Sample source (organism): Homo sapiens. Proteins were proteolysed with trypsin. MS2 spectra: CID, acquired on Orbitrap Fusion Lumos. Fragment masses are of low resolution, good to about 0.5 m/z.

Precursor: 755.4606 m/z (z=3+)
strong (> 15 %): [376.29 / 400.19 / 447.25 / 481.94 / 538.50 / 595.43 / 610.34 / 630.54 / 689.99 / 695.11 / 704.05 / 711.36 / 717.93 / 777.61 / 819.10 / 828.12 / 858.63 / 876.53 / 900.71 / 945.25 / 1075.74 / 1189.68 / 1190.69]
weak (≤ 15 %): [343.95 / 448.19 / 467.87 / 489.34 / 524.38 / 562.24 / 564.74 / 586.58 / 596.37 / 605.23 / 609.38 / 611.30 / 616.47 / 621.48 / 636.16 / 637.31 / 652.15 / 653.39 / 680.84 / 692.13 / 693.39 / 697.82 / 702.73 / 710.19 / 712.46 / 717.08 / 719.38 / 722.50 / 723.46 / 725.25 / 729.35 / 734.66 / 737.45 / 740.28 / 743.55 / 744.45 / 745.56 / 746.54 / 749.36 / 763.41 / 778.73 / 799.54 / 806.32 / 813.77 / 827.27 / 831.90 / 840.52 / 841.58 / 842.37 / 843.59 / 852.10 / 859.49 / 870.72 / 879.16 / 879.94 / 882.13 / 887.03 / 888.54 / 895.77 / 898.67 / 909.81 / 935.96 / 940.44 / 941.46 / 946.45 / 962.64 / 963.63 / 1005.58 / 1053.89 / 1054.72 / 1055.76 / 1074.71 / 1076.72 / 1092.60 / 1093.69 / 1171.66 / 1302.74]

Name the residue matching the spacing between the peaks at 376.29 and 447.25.
The difference is 70.96, which corresponds to alanine (A), residue mass 71.04.

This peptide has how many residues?
13 residues long.

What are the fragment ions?
- 376.29: y1+ +K(+229.16)
- 447.25: y2+ +A
- 610.34: y3+ +Y
- 711.36: y4+ +T
- 858.63: y5+ +F
- 1005.58: y6+ +F
- 1092.60: y7+ +S
- 1189.68: y8+ +P
- 595.43: y8++
- 1302.74: y9+ +L
- 799.54: b3+ +(+229.16)-K(+229.16)VL
- 400.19: b3++
- 962.64: b4+ +Y
- 481.94: b4++
- 1075.74: b5+ +L
- 538.50: b5++
- 630.54: b7++ +PS
- 704.05: b8++ +F
- 777.61: b9++ +F
- 828.12: b10++ +T
- 909.81: b11++ +Y
- 945.25: b12++ +A
- 693.39: y4-H2O+
- 840.52: y5-H2O+
- 621.48: b7-H2O++
- 695.11: b8-H2O++
- 819.10: b10-H2O++
- 900.71: b11-H2O++
- 448.19: y2+ iso1
- 611.30: y3+ iso1
- 712.46: y4+ iso1
- 859.49: y5+ iso1
- 963.63: b4+ iso1
- 1076.72: b5+ iso1
- 1093.69: y7+ iso1
- 1190.69: y8+ iso1

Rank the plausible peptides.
{"(+229.16)-K(+229.16)VLYLPSFFTYAK(+229.16)": "very strong, 99%"}

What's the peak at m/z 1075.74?
Ion b5+ is the peak at m/z 1075.74: the first 5 residues (KVLYL), charge 1+.

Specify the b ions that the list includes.
b3, b4, b5, b7, b8, b9, b10, b11 and b12.

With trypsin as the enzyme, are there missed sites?
The count is 1, after K1.

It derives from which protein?
Mitochondrial carrier homolog 1 (MTCH1, Q9NZJ7), residues 125 to 137.